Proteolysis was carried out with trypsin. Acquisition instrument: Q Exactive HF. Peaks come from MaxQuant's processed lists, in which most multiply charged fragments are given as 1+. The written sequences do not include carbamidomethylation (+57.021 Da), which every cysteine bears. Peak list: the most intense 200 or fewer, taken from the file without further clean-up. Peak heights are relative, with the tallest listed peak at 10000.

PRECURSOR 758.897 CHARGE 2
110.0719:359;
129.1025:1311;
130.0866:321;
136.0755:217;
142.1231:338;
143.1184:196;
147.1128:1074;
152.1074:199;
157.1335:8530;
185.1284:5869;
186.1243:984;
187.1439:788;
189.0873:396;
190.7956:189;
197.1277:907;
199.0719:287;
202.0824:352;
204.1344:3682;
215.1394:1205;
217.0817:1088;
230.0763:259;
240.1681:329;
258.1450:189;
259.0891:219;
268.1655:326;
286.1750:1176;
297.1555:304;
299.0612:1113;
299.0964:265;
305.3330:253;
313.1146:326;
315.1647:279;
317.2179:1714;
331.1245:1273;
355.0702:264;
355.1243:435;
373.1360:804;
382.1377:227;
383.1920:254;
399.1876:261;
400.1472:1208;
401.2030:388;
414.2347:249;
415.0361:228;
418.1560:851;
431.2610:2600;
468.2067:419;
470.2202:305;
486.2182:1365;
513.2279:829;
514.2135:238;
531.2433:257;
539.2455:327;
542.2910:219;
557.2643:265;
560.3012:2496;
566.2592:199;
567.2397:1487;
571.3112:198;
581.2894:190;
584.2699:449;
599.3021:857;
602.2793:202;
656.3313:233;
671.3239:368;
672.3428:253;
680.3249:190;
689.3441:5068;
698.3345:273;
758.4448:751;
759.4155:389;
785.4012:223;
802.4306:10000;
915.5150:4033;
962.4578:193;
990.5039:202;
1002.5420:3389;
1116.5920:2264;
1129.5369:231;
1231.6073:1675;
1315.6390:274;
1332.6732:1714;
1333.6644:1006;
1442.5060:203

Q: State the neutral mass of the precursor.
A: The value is 1515.779 Da, the product of (m/z − 1.00728) and 2.

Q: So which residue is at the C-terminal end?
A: It is lysine (K).

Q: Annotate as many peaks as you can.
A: y1 +K 147.11, y2 +G 204.13, y3 +L 317.22, y4 +N 431.26, y5 +E 560.30, y6 +E 689.34, y7 +I 802.43, y8 +I 915.52, y9 +S 1002.54, y10 +N 1116.59, y11 +D 1231.61, y12 +T 1332.67, b2 +AL 185.13, b3 +T 286.18, b4 +D 401.20, b6 +NS 602.28, y1-H2O 129.10, y1-NH3 130.09, y2-H2O 186.12, y4-NH3 414.23, y5-H2O 542.29, y7-NH3 785.40, y12-NH3 1315.64, b3-H2O 268.17, b4-H2O 383.19, b6-H2O 584.27, b7-NH3 698.33, a2 157.13, int. LT-CO 187.14, int. TD-CO 189.09, int. LT-H2O 197.13, int. TD-H2O 199.07, int. NS 202.08, int. LT 215.14, int. TD 217.08, int. DN 230.08, int. NSI-H2O 297.16, int. TDN-H2O 313.11, int. NSI 315.16, int. TDN 331.12, int. EEN-H2O 355.12, int. EEN 373.14, int. TDNS 418.16, int. IEEN 486.22

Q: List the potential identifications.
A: ALTDNSIIEENLGK
Match probability: 0.99
Alternative assignments: none